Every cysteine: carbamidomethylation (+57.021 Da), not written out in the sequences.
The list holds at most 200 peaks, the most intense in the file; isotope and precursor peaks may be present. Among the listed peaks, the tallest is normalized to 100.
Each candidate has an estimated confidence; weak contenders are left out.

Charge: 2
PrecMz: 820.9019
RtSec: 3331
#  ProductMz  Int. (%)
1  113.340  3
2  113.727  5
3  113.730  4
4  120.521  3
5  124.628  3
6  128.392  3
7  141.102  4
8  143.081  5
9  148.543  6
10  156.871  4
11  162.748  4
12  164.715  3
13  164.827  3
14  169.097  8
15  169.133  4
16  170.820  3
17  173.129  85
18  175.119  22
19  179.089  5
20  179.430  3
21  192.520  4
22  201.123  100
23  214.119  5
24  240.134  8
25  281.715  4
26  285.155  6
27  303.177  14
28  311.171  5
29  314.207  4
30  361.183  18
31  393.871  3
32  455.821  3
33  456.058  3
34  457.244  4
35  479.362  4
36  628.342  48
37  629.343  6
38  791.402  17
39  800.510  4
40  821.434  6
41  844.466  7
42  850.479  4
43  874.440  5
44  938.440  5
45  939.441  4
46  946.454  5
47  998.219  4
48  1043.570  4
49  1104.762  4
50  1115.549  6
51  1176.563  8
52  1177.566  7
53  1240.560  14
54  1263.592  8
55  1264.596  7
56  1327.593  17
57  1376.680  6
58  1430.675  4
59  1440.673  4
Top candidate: TVLSGGSTM(+15.99)YPGIADR
Match confidence: firm, 99%
Elemental formula: C69H113N19O25S | Calculated mass: 1639.7876 Da | Share of listed intensity explained: 68% | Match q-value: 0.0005 | Cleavage: one end was not made by the enzyme | Residues the ladder does not order: T1-V2, G5-T8, P11-I13, A14-D15
Peak labels: 173.129 [a2], 175.119 [y1], 201.123 [b2], 314.207 [b3], 361.183 [y3], 457.244 [y4-NH3], 628.342 [y6], 629.343 [y6 M+1], 791.402 [y7], 874.440 [y8-CH4SO], 938.440 [y8], 939.441 [y8 M+1], 1176.563 [y12-CH4SO], 1177.566 [y12-CH4SO M+1], 1240.560 [y12], 1263.592 [y13-CH4SO], 1264.596 [y13-CH4SO M+1], 1327.593 [y13], 1376.680 [y14-CH4SO], 1440.673 [y14]

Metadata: The sample was digested using trypsin. Source instrument: Q Exactive.